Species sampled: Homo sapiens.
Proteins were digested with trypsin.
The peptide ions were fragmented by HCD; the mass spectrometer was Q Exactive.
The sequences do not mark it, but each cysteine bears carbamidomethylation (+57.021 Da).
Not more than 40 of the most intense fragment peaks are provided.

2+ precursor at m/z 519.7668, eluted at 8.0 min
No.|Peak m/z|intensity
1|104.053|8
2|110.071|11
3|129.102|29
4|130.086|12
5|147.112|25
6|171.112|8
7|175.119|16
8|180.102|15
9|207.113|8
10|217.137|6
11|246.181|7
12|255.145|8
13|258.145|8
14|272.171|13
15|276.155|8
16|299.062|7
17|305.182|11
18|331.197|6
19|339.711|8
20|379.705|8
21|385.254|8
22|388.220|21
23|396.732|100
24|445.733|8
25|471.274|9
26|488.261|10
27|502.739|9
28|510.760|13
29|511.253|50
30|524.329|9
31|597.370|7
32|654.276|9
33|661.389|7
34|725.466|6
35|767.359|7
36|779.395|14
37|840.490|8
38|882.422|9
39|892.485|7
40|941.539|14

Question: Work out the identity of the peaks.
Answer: y6++ 396.732; p-NH3++ 511.253; y6-NH3++ 388.220; y1 175.119; p-H2O++ 510.760; y2 272.171; immonium H 110.071; b5 654.276; y4-NH3 524.329; y3 385.254; y5++ 339.711; immonium M 104.053; y2-NH3 255.145; y7-NH3++ 445.733; b6 767.359; y5-NH3 661.389; y5-NH3++ 331.197

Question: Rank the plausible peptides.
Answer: {"MDNHRIPR": "99%"}

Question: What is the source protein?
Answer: Peroxisomal acyl-coenzyme A oxidase 1 (ACOX1, Q15067), residues 242 to 249.

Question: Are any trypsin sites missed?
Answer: missed=1; after R5.

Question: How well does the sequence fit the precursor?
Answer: Compared with the calculated m/z (519.7667), the error amounts to +0.2 ppm.

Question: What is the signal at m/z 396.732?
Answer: It is y6++ at m/z 396.732: the last 6 residues (NHRIPR), charge 2+.